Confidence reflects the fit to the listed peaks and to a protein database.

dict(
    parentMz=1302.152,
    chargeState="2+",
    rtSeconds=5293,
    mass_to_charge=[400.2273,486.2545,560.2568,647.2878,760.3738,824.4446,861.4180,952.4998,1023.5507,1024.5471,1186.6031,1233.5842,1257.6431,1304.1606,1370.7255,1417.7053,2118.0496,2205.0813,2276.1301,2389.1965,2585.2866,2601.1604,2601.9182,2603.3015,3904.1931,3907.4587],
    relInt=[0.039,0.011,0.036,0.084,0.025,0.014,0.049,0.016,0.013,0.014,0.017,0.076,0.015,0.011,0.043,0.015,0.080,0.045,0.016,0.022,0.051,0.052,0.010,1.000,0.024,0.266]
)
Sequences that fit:
* DVIASPLQQAYAIGDTVTLSC(cam)PAGR | almost certain
PTMs: carbamidomethylation on C21 | Elemental formula: C112H183N31O38S | Intensity explained: 80% | Cleavages seen: 15 of 24 | Neutral mass: 2602.289 Da | Order not fixed by the main ion series: D1-V2, P6-Q8, G14-V17, P22-R25
Annotated peaks: 400.2273 = y4, 560.2568 = y5, 647.2878 = y6, 760.3738 = y7, 861.4180 = y8, 1233.5842 = y12, 1417.7053 = y14, 2118.0496 = y20, 2205.0813 = y21, 2276.1301 = y22, 2389.1965 = y23, 486.2545 = b5, 824.4446 = b8, 952.4998 = b9, 1023.5507 = b10, 1186.6031 = b11, 1257.6431 = b12, 1370.7255 = b13, 2603.3015 = p, 1024.5471 = b10 M+1

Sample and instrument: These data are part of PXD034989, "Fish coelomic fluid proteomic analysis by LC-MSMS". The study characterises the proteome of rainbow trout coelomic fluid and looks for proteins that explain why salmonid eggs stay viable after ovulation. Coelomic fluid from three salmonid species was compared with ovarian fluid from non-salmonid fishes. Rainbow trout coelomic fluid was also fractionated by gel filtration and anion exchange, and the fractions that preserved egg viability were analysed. The protein sample was treated with trypsin for digestion. Instrument of acquisition: timsTOF Pro.